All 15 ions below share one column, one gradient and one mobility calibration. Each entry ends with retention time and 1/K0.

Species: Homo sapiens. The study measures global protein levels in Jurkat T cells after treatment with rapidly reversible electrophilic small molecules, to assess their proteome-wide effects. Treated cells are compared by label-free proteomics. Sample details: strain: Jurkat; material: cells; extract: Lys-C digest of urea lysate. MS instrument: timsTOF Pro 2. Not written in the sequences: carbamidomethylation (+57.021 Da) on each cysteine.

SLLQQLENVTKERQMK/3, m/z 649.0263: 35.0 min, 1/K0 0.901
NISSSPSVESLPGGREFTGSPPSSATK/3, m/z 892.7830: 29.2 min, 1/K0 0.973
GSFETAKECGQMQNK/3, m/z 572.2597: 17.5 min, 1/K0 0.821
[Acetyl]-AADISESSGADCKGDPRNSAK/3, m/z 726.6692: 19.6 min, 1/K0 0.941
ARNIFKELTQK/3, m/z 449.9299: 25.6 min, 1/K0 0.748
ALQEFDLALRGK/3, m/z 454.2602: 31.6 min, 1/K0 0.763
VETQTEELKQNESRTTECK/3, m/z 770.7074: 16.9 min, 1/K0 0.959
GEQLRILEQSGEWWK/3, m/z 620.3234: 37.8 min, 1/K0 0.827
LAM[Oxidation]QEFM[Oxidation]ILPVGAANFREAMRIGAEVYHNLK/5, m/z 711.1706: 48.2 min, 1/K0 0.938
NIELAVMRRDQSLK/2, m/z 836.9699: 26.5 min, 1/K0 1.131
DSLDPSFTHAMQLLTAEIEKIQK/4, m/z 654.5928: 52.3 min, 1/K0 0.933
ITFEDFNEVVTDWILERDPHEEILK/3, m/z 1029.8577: 51.9 min, 1/K0 1.136
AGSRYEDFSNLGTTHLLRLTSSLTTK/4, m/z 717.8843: 36.8 min, 1/K0 0.953
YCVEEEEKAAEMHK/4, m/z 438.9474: 20.9 min, 1/K0 0.742
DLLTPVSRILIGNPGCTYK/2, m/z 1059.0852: 43.2 min, 1/K0 1.227